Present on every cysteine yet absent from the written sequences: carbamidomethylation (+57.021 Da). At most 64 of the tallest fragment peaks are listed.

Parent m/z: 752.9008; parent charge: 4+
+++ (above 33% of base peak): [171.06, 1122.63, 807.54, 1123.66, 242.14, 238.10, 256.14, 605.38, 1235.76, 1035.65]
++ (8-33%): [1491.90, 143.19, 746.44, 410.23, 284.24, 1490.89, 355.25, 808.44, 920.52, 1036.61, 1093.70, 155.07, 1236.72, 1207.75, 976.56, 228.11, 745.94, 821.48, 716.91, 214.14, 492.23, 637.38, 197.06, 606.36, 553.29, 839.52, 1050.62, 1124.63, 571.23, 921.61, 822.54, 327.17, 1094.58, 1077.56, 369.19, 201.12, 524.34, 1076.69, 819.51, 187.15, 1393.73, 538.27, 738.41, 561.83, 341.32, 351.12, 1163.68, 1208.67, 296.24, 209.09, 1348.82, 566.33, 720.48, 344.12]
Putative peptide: none found
Neutral mass: 3007.574 Da

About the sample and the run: The digestion used trypsin. Which fragmentation method? HCD. Fragments were measured at unit resolution, so match them within 0.5 m/z.